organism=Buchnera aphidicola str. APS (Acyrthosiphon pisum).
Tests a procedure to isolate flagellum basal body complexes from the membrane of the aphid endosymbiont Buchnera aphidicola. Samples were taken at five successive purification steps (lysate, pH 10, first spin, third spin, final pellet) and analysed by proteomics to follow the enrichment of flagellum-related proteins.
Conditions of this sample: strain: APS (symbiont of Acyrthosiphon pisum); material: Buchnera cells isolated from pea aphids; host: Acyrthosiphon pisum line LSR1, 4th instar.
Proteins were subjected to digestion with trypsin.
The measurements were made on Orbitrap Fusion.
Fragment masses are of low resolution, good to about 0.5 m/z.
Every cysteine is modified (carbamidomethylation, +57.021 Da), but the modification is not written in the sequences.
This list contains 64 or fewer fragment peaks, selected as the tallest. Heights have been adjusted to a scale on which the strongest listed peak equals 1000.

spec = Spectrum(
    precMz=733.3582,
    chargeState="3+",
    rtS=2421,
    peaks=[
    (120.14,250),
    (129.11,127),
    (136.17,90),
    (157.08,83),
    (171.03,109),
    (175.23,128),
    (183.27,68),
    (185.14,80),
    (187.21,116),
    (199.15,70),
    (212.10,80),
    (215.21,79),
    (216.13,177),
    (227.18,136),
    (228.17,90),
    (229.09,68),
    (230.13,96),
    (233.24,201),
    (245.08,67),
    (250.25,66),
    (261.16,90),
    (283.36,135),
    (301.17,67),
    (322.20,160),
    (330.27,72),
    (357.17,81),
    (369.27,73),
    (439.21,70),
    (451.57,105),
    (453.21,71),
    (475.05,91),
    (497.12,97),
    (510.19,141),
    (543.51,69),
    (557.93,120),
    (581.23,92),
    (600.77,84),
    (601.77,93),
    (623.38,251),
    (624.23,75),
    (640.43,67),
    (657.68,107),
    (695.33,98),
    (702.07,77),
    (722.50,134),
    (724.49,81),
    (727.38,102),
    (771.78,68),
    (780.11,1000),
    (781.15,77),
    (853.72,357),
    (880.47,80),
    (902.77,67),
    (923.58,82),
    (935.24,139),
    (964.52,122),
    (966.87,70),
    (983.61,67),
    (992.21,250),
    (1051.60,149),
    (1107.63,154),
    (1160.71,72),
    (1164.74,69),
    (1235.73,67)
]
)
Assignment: NTNYFPFLSPDNISEQRR
Estimated probability: 99%
Mods: none
Calculated mass: 2197.0552 Da
Bond coverage: 9 of 17
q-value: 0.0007
Precursor neutral mass: 2197.053 Da
Residues whose order the peaks leave open: N1-T2, P6-F7, P10-E15, Q16-R17
Fragment annotation:
m/z 120.14: Imm-F
m/z 136.17: Imm-Y
m/z 157.08: y1-18
m/z 175.23: y1
m/z 199.15: b2-17
m/z 216.13: b2
m/z 230.13: y3(2+)
m/z 330.27: b3
m/z 439.21: y11(3+)
m/z 475.05: b4-18
m/z 557.93: y9(2+)
m/z 601.77: y10(2+)
m/z 657.68: y11(2+)
m/z 722.50: y12-18(2+)
m/z 727.38: parent-18(3+)
m/z 780.11: y13(2+)
m/z 853.72: y14(2+)
m/z 935.24: y15(2+)
m/z 992.21: y16(2+)